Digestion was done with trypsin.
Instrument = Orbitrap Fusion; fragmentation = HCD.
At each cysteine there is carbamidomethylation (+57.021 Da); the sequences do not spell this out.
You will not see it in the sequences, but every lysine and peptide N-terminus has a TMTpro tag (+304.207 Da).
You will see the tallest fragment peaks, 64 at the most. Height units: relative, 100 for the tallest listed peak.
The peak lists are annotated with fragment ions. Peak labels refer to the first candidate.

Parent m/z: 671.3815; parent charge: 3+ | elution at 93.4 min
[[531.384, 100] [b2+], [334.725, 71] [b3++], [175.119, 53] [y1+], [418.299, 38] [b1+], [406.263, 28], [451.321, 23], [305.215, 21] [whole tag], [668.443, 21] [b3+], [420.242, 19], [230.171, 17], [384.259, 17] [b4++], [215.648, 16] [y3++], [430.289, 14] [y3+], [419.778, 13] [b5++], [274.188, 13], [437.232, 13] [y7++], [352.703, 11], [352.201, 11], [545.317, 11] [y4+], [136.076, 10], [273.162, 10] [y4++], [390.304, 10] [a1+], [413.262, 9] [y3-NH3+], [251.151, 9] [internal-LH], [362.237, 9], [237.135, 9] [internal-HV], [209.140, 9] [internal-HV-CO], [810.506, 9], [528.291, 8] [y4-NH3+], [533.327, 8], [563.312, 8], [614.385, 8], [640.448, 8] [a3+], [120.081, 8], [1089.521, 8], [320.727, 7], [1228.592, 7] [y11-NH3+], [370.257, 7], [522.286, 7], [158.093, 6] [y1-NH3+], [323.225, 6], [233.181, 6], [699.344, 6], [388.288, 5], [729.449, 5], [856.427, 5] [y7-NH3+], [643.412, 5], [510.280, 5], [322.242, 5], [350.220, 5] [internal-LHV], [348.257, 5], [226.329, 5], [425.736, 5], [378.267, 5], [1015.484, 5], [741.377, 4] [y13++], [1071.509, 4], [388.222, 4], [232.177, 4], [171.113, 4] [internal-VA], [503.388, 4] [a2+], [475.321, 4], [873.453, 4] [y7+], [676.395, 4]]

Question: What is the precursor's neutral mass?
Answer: With 1.00728 as the proton mass, (m/z − 1.00728) × 3 = 2011.123 Da.

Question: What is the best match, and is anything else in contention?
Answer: LLHVAVSDVNDDVRR
Probability correct: 0.99
Other possibilities: none found

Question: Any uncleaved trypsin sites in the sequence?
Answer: 1, located after R14.

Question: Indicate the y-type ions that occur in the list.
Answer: y1, y3, y4, y7 and y13.